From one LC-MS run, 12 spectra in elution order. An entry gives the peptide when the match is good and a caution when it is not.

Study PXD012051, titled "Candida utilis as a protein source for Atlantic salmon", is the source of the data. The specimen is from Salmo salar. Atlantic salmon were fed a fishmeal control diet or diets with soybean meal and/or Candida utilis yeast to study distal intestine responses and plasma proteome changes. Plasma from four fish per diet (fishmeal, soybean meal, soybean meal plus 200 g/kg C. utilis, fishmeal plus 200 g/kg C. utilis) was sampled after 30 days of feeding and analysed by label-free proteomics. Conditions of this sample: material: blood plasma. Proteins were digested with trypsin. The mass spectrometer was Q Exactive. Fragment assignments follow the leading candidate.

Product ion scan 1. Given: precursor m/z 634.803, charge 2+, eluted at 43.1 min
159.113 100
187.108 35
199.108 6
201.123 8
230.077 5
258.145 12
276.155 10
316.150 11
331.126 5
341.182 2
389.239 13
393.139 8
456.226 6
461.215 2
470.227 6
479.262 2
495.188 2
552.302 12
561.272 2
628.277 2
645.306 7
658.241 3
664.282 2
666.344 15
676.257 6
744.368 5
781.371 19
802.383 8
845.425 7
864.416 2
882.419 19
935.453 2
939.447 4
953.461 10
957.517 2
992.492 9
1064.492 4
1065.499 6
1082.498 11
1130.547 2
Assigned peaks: 276.155 is y2, 389.239 is y3, 552.302 is y4, 666.344 is y5, 781.371 is y6, 882.419 is y7, 953.461 is y8, 1082.498 is y9, 187.108 is b2, 316.150 is b3, 258.145 is y2-H2O, 864.416 is y7-H2O, 935.453 is y8-H2O, 1064.492 is y9-H2O, 470.227 is b5-H2O, 159.113 is a2, 230.077 is int. N[Deamidated]N, 331.126 is int. TN[Deamidated]N, 393.139 is int. N[Deamidated]NY
Sequences that fit:
- SVEATN[Deamidated]NYLEK, very likely
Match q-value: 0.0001

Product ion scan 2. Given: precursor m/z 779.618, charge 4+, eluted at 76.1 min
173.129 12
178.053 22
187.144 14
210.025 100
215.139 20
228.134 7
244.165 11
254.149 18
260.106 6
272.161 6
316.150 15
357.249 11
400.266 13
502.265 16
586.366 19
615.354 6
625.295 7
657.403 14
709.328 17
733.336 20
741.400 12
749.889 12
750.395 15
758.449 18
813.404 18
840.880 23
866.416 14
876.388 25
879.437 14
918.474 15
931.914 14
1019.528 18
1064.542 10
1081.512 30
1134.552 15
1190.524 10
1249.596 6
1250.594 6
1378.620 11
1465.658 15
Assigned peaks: 244.165 is y2, 400.266 is y3, 586.366 is y5, 657.403 is y6, 758.449 is y7, 918.474 is y8, 1019.528 is y9, 1134.552 is y10, 1249.596 is y11, 625.295 is y11++, 1378.620 is y12, 1465.658 is y13, 733.336 is y13++, 840.880 is y15++, 876.388 is y16++, 215.139 is b2, 272.161 is b3, 931.914 is y17-NH3++, 254.149 is b3-H2O, 615.354 is b6-H2O, 187.144 is a2, 1250.594 is y11 M+1
Sequences that fit:
- LTGLTFMTNANAQASQSEDDTC[Carbamidomethyl]TASVRPK at M+1, very likely
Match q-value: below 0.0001

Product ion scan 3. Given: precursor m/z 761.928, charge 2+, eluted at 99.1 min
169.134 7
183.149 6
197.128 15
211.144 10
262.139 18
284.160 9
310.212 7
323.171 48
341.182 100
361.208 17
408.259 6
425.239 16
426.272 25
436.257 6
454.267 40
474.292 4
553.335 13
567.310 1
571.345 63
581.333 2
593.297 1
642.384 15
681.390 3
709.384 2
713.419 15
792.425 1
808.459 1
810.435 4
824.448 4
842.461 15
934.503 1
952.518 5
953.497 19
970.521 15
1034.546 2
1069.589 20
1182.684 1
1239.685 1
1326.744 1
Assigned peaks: 262.139 is y2, 361.208 is y3, 474.292 is y4, 571.345 is y5, 642.384 is y6, 713.419 is y7, 842.461 is y8, 970.521 is y9, 1069.589 is y10, 1239.685 is y12, 197.128 is b2, 284.160 is b3, 341.182 is b4, 454.267 is b5, 553.335 is b6, 681.390 is b7, 810.435 is b8, 952.518 is b10, 824.448 is y8-H2O, 953.497 is y9-NH3, 323.171 is b4-H2O, 436.257 is b5-H2O, 792.425 is b8-H2O, 934.503 is b10-H2O, 169.134 is a2, 426.272 is a5, 183.149 is int. PL-CO, 211.144 is int. PL, 310.212 is int. PLV, 425.239 is int. PLVD
Sequences that fit:
- [Delta:H(2)C(2)]-IGSGLVQEAAPLVDK, very likely
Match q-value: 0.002

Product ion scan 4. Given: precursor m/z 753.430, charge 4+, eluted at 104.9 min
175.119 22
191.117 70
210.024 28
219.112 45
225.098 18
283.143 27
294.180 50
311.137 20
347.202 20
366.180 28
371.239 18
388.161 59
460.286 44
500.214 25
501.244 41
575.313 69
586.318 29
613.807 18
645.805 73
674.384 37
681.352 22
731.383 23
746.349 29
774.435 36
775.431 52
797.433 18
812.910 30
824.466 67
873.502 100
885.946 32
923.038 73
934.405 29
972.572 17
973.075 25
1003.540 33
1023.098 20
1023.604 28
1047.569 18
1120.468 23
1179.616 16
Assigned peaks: 175.119 is y1, 371.239 is y3, 824.466 is y8, 1179.616 is y12, 774.435 is y15++, 873.502 is y17++, 923.038 is y18++, 972.572 is y19++, 1023.098 is y20++, 225.098 is b2, 388.161 is b3, 501.244 is b4, 1047.569 is b10-H2O, 973.075 is y19++ M+1, 1023.604 is y20++ M+1
Sequences that fit:
- SHYIPGVPLTVVVVVRLPNGSPAVGEPVR at M+2, very likely
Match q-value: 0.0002

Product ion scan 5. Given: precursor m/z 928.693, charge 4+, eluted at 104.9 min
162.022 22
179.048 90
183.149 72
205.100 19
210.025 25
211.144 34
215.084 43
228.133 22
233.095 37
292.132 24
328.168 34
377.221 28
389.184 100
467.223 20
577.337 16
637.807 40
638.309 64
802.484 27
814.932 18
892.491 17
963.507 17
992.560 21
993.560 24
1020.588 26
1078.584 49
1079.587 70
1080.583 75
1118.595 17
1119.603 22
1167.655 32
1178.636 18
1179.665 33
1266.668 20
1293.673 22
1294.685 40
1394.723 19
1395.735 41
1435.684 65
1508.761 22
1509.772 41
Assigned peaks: 179.048 is y1, 292.132 is y2, 389.184 is y3, 802.484 is b8, 1020.588 is b10, 1167.655 is b11, 814.932 is b15++, 228.133 is int. GLG
Sequences that fit:
- KGLGLAYVFAFPNYSHC[Carbamidomethyl]ESVDKDHVIN[Deamidated]C[Carbamidomethyl]VPIC[Carbamidomethyl] at M+1, long shot
- KGLGLAYVFAFPNYSHC[Carbamidomethyl]ESVDKDHVINC[Carbamidomethyl]VPIC[Carbamidomethyl] at M+2, long shot
- KGLGLAYVFAFPN[Deamidated]YSHC[Carbamidomethyl]ESVDKDHVINC[Carbamidomethyl]VPIC[Carbamidomethyl] at M+1, long shot

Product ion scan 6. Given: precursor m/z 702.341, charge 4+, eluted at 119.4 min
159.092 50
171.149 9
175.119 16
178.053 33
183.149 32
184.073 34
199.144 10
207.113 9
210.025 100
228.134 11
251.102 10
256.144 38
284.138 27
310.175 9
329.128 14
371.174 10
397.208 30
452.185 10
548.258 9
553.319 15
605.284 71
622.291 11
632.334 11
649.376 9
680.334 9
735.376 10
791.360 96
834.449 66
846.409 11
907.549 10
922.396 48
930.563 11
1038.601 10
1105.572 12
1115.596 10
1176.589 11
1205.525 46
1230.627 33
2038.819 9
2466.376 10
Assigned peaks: 175.119 is y1, 548.258 is y4, 605.284 is y5, 791.360 is y6, 922.396 is y7, 1205.525 is y9, 834.449 is b8, 1230.627 is b12, 256.144 is int. PW-CO, 284.138 is int. PW, 371.174 is int. PLC[Carbamidomethyl], 397.208 is int. ADPL, 452.185 is int. HQAD, 159.092 is immonium W
Sequences that fit:
- VLLGHQADPLADPLC[Carbamidomethyl]PWMWGC[Carbamidomethyl]NVR at M+1, very likely
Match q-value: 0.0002

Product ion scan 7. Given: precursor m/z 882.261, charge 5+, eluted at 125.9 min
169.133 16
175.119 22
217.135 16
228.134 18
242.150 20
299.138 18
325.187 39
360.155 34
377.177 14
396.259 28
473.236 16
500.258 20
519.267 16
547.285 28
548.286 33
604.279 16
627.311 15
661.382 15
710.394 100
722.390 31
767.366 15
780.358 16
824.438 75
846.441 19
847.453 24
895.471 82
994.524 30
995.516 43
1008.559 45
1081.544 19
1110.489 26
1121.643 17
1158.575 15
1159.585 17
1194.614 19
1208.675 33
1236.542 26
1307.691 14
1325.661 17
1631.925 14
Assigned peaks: 175.119 is y1, 500.258 is y4, 710.394 is y6, 824.438 is y7, 895.471 is y8, 1008.559 is y9, 1121.643 is y10, 1208.675 is y11, 1631.925 is y15, 846.441 is y24+++, 722.390 is b6, 1081.544 is b9, 1194.614 is b10, 1325.661 is b11, 299.138 is a2, 228.134 is int. QV, 242.150 is int. IQ, 325.187 is int. PVQ, 360.155 is int. PFD, 396.259 is int. KPGL, 473.236 is int. LPFD, 519.267 is int. PAHNV, 604.279 is int. PFDIM, 627.311 is int. PGLPFD
Sequences that fit:
- YYKPGLPFDIMIQVGFQDGSPAHNVPVQVSLLANPITSHR at M+1, likely
- YYKPGLPFDIMIQVGFQDGSPAHN[Deamidated]VPVQVSLLANPITSHR, long shot

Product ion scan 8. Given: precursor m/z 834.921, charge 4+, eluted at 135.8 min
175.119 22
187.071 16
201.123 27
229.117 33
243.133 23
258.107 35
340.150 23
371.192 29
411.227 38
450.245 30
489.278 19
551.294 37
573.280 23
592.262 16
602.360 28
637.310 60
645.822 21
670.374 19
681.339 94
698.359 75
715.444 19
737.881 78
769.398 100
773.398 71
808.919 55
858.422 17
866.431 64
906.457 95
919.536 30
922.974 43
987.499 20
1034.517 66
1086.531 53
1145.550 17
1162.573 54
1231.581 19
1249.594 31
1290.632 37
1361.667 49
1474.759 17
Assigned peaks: 175.119 is y1, 450.245 is y4, 551.294 is y5, 698.359 is y6, 769.398 is y7, 906.457 is y8, 1034.517 is y9, 1162.573 is y10, 1290.632 is y11, 645.822 is y11++, 1361.667 is y12, 681.339 is y12++, 1474.759 is y13, 737.881 is y13++, 773.398 is y14++, 808.919 is y15++, 866.431 is y16++, 922.974 is y17++, 987.499 is y18++, 229.117 is b2, 670.374 is b6, 1086.531 is b10, 1249.594 is b11, 1145.550 is y10-NH3, 573.280 is y10-NH3++, 637.310 is y11-NH3++, 411.227 is b4-H2O, 1231.581 is b11-H2O, 201.123 is a2, 187.071 is int. AD, 243.133 is int. LE, 258.107 is int. DAA, 371.192 is int. LDAA
Sequences that fit:
- LDLSLQTEADYLELDAALAQQQHAFTGFAR at M+1, near certain
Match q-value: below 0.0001

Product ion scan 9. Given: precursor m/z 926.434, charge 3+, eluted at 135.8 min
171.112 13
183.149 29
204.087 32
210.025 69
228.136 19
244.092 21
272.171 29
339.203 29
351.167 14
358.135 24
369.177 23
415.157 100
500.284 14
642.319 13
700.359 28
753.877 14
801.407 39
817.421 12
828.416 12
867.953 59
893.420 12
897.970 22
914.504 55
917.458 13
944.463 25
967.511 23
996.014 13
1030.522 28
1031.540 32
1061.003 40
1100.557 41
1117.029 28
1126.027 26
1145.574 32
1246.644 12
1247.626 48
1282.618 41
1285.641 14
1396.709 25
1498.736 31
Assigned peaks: 272.171 is y2, 500.284 is y4, 700.359 is y6, 801.407 is y7, 914.504 is y8, 1100.557 is y10, 1247.626 is y11, 1498.736 is y13, 893.420 is y16++, 1061.003 is y19++, 244.092 is b2, 358.135 is b3, 415.157 is b4, 1117.029 is y20-NH3++, 171.112 is int. GL
Sequences that fit:
- [Carbamyl]-AENGLESFTMGVNHFADLTAEEVPR, very likely
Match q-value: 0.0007

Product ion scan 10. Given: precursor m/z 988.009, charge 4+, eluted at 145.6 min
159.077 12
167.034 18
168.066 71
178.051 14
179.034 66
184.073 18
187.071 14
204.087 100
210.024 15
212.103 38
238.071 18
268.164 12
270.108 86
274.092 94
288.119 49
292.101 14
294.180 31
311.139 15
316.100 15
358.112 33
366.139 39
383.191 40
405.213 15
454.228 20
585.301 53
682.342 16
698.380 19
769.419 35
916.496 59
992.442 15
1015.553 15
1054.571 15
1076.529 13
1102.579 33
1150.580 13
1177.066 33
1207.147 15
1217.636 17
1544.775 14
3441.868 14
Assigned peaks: 294.180 is y2, 585.301 is y4, 698.380 is y5, 769.419 is y6, 916.496 is y7, 1015.553 is y8, 1102.579 is y9, 1177.066 is y22++, 187.071 is b2, 288.119 is b3, 405.213 is y3-NH3, 270.108 is b3-H2O, 383.191 is b4-H2O, 159.077 is a2, 212.103 is int. PN, 454.228 is int. PNLE, 682.342 is int. PNLELD
Sequences that fit:
- DATLPNLELDSISLLGANGPHC[Carbamidomethyl]NAIGTTSVFAIYQFK at M+1, likely
- DATLPN[Deamidated]LELDSISLLGANGPHC[Carbamidomethyl]NAIGTTSVFAIYQFK, long shot

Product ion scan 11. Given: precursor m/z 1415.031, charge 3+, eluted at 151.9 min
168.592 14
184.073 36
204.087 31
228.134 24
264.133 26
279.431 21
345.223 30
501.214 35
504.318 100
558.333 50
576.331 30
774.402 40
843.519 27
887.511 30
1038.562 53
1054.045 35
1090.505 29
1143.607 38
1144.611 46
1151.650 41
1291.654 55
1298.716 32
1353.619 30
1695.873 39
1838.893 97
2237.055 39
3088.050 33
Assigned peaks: 345.223 is y3, 558.333 is y6, 774.402 is y8, 887.511 is y9, 1144.611 is y12, 1291.654 is y13, 1838.893 is y18, 228.134 is b2
Sequences that fit:
- VQLSQSLDNLQQYAQTTSQSLAPYSEAFGAQ[Deamidated]LTDAAAAVR, toss-up

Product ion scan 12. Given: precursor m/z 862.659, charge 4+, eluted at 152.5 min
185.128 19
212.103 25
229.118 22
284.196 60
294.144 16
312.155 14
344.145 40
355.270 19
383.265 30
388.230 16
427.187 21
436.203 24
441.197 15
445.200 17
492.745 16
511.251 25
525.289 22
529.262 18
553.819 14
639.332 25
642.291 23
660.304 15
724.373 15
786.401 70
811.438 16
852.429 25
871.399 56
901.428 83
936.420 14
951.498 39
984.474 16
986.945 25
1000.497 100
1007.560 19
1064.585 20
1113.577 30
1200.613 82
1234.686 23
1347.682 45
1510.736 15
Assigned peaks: 388.230 is y3, 525.289 is y4, 639.332 is y5, 786.401 is y6, 901.428 is y7, 1000.497 is y8, 1113.577 is y9, 1200.613 is y10, 1347.682 is y11, 1510.736 is y12, 529.262 is b5, 660.304 is b6, 212.103 is b2-H2O, 312.155 is b3-NH3, 441.197 is b4-NH3, 511.251 is b5-H2O, 642.291 is b6-H2O, 871.399 is b8-H2O, 984.474 is b9-H2O, 229.118 is int. VE, 344.145 is int. LDD
Sequences that fit:
- QTVEAMQTILDDLTM[Oxidation]DDYFSIVDFNHNVR at M+1, likely
- QTVEAM[Oxidation]QTILDDLTMDDYFSIVDFNHNVR at M+1, long shot